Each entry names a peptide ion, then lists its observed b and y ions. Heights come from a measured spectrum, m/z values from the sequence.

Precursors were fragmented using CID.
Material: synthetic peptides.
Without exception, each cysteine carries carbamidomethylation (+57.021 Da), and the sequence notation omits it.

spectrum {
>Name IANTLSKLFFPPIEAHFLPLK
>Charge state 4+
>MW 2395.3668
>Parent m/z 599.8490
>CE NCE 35
738.089|1.00 y19^3;
631.369|0.51 y11^2;
761.768|0.44 y20^3;
786.445|0.44 b14^2;
666.392|0.40 y17^3;
704.903|0.25 y12^2;
519.294|0.22 y13^3;
421.248|0.22 y11^3;
421.261|0.22 b8^2;
778.437|0.20 y13^2;
568.329|0.18 b10^2;
494.795|0.18 b9^2;
470.271|0.18 y12^3;
470.334|0.18 y4;
750.761|0.12 b20^3;
513.303|0.12 b5;
825.498|0.12 y7;
593.998|0.11 b16^3;
680.715|0.11 b18^3;
700.075|0.10 y18^3;
665.382|0.10 b12^2;
988.583|0.09 b9;
754.461|0.09 y6;
534.316|0.09 y9^2;
413.253|0.09 y7^2;
834.979|0.08 y14^2;
185.128|0.07 b2;
841.514|0.07 b8;
643.021|0.06 b17^3;
617.402|0.06 y5;
357.250|0.06 y3;
821.964|0.05 b15^2;
400.219|0.05 b4;
954.541|0.05 y8;
299.171|0.04 b3;
899.027|0.04 y15^2;
628.698|0.03 y16^3;
616.856|0.03 b11^2;
1135.651|0.03 b10;
477.774|0.03 y8^2;
260.197|0.03 y2;
942.543|0.02 y16^2;
890.493|0.02 b16^2;
309.205|0.01 y5^2;
1164.678|0.01 y10;
1020.569|0.01 b18^2;
252.159|0.01 y6^3;
599.687|0.01 y15^3;
600.335|0.01 b6;
1067.625|0.01 y9;
1049.609|0.01 y18^2;
1261.730|0.01 y11;
1106.630|0.01 y19^2;
1442.841|0.01 b13;
179.128|0.01 y3^2
}

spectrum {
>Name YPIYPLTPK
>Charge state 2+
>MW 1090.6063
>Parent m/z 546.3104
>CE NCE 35
464.779|1.00 y8^2;
718.413|0.57 y6;
831.497|0.53 y7;
537.271|0.41 b4;
555.350|0.34 y5;
374.207|0.15 b3;
261.123|0.15 b2;
244.166|0.08 y2;
848.455|0.07 b7;
928.550|0.07 y8;
345.213|0.03 y3;
416.252|0.02 y7^2;
747.408|0.02 b6;
278.179|0.02 y5^2;
458.297|0.01 y4;
945.508|0.01 b8;
634.324|0.01 b5;
359.710|0.01 y6^2
}

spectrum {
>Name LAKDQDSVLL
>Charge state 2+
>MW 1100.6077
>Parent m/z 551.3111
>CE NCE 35
857.436|1.00 b8;
485.764|0.99 b9^2;
245.186|0.40 y2;
494.769|0.20 y9^2;
429.222|0.20 b8^2;
970.520|0.18 b9;
917.494|0.17 y8;
671.336|0.13 b6;
428.250|0.07 b4;
758.368|0.06 b7;
431.286|0.05 y4;
313.223|0.04 b3;
789.399|0.04 y7;
185.128|0.04 b2;
344.254|0.03 y3;
988.531|0.03 y9;
674.372|0.02 y6;
459.251|0.02 y8^2;
556.309|0.01 b5;
336.172|0.01 b6^2;
379.688|0.01 b7^2
}

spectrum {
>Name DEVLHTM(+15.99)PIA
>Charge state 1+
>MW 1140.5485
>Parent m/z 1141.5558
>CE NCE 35
842.371|1.00 b7;
695.336|0.71 b6;
594.288|0.47 b5;
685.334|0.32 y6;
798.418|0.30 y7;
1052.508|0.18 b9;
897.486|0.07 y8;
1026.529|0.06 y9;
447.227|0.04 y4;
548.275|0.04 y5;
939.424|0.03 b8;
457.229|0.03 b4;
344.145|0.03 b3
}

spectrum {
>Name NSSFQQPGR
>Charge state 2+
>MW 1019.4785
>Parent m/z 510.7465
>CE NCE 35
329.193|1.00 y3;
819.411|0.67 y7;
457.252|0.48 y4;
732.379|0.48 y6;
692.300|0.47 b6;
585.310|0.44 y5;
202.082|0.29 b2;
564.241|0.18 b5;
453.725|0.14 y8^2;
410.209|0.09 y7^2;
436.183|0.07 b4;
289.114|0.07 b3;
175.119|0.03 y1;
366.693|0.03 y6^2;
232.140|0.02 y2;
846.374|0.01 b8;
789.353|0.01 b7;
293.159|0.01 y5^2;
906.443|0.01 y8
}

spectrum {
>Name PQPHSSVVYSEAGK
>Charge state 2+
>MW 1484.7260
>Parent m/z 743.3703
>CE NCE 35
630.815|1.00 y12^2;
1260.622|0.98 y12;
1026.510|0.18 y10;
226.119|0.11 b2;
939.478|0.09 y9;
654.309|0.06 y6;
753.378|0.05 y7;
995.495|0.04 b9;
832.431|0.04 b8;
634.294|0.04 b6;
852.446|0.03 y8;
582.288|0.03 y11^2;
491.246|0.03 y5;
694.844|0.03 y13^2;
460.230|0.03 b4;
1163.569|0.03 y11;
547.262|0.03 b5;
670.318|0.03 b13^2;
1211.569|0.03 b11;
1282.606|0.02 b12;
275.171|0.02 y3;
1082.526|0.02 b10;
641.807|0.02 b12^2;
1339.628|0.02 b13;
606.288|0.02 b11^2;
404.214|0.01 y4;
541.767|0.01 b10^2;
498.251|0.01 b9^2;
323.171|0.01 b3;
470.243|0.01 y9^2;
367.185|0.01 b7^2;
377.193|0.01 y7^2;
1388.680|0.01 y13
}

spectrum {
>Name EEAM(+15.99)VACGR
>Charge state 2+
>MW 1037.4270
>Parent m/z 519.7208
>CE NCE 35
463.208|1.00 y4;
392.171|0.53 y3;
562.277|0.47 y5;
232.108|0.24 y4^2;
232.140|0.24 y2;
355.160|0.21 y6^2;
390.678|0.16 y7^2;
477.165|0.16 b4;
780.349|0.11 y7;
709.312|0.10 y6;
576.233|0.09 b5;
647.271|0.09 b6;
175.119|0.07 y1;
330.130|0.05 b3;
455.199|0.04 y8^2;
807.301|0.04 b7;
259.092|0.04 b2;
864.323|0.03 b8;
909.392|0.01 y8
}